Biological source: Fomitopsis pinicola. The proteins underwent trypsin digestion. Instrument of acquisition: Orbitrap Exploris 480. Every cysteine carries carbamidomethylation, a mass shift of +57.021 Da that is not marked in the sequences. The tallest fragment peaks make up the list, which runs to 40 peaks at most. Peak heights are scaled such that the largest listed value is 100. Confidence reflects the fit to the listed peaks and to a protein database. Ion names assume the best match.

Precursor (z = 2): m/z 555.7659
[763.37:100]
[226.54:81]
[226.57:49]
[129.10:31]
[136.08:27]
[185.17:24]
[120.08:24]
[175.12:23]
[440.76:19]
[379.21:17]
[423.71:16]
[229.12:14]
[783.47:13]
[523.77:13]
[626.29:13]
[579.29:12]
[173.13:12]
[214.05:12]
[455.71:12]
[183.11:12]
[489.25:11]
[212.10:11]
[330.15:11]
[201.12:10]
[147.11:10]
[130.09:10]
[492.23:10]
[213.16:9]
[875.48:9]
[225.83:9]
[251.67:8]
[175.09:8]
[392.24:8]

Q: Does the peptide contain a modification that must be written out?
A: Modified: yes (oxidation on M3).

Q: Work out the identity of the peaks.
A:
immonium F 120.08
a2 173.13
y1 175.12
b2-H2O 183.11
b2 201.12
b3-H2O 330.15
y3 379.21
y8++ 455.71
p-CH4SO++ 523.77
y5 579.29
y7 763.37

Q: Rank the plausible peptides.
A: VTM(+15.99)PSAEFGR
Conf.: 99%

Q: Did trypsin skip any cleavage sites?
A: Missed sites: 0.

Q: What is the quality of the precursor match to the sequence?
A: Calculated m/z 555.7660 implies an error of -0.3 ppm.

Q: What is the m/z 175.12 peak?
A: m/z 175.12 is labelled y1, which refers to the last residue (R), charge 1+.